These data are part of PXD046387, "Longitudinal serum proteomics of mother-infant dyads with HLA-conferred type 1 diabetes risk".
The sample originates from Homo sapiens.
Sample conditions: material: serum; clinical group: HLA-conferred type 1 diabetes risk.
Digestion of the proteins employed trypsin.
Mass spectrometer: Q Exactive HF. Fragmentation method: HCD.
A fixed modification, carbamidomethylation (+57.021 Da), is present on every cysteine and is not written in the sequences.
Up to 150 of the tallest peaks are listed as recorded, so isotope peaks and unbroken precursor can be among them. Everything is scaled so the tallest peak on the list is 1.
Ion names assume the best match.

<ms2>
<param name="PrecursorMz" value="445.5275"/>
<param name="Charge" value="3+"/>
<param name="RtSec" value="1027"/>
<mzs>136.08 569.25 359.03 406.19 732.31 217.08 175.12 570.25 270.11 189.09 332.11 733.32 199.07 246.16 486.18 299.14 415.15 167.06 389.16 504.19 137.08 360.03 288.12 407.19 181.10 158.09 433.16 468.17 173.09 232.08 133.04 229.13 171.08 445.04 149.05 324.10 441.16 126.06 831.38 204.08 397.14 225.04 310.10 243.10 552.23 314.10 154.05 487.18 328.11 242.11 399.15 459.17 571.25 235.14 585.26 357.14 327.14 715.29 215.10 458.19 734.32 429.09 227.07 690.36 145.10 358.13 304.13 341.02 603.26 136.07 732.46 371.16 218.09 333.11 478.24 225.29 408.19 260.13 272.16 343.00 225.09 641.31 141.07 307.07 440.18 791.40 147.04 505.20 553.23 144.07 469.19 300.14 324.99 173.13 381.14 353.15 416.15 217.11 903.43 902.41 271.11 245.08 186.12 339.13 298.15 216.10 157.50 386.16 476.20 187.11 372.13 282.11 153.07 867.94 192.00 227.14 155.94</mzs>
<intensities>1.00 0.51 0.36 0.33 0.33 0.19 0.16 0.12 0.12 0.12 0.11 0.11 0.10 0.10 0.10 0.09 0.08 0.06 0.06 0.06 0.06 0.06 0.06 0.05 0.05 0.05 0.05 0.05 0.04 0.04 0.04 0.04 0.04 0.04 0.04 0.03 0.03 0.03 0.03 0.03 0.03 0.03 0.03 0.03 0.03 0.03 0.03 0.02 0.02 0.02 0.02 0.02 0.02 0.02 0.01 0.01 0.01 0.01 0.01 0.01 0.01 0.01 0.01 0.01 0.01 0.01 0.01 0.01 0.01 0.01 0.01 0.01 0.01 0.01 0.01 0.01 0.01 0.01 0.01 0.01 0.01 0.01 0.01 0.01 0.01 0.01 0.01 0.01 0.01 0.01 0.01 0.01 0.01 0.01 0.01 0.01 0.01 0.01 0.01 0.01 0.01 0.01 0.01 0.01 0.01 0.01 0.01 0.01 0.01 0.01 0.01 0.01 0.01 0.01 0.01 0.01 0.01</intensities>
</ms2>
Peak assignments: {"133.04": "imm. C(cam)", "136.08": "imm. Y", "137.08": "imm. Y+i", "145.10": "TA-CO internal", "158.09": "y1-NH3", "173.09": "TA internal", "175.12": "y1", "189.09": "a2", "199.07": "b2-H2O", "204.08": "CA-CO internal", "217.08": "b2", "218.09": "b2+i", "227.07": "ED-H2O internal", "229.13": "y2-NH3", "232.08": "CA internal", "245.08": "ED internal", "246.16": "y2", "270.11": "DTA-H2O internal", "271.11": "DTA-H2O internal+i", "272.16": "TAV internal", "288.12": "DTA internal", "299.14": "YY-CO internal", "300.14": "YY-CO internal+i", "314.10": "b3-H2O", "324.10": "YC internal", "327.14": "YY internal", "332.11": "b3", "333.11": "b3+i", "389.16": "y3-NH3", "406.19": "y3", "407.19": "y3+i", "415.15": "b4-H2O", "416.15": "b4-H2O+i", "433.16": "b4", "476.20": "a5", "486.18": "b5-H2O", "504.19": "b5", "505.20": "b5+i", "552.23": "y4-NH3", "553.23": "y4-NH3+i", "569.25": "y4", "570.25": "y4+i", "585.26": "b6-H2O", "603.26": "b6", "715.29": "y5-NH3", "732.31": "y5", "733.32": "y5+i", "734.32": "y5+2i", "831.38": "y6", "902.41": "y7"}
Best hit: SEDTAVYYCAR
Probability correct: 99%
PTMs: only the fixed ones
Calculated mass: 1333.5609 Da
Precursor error: -0.1 ppm
Explained intensity: 75%
Precursor neutral mass: 1333.561 Da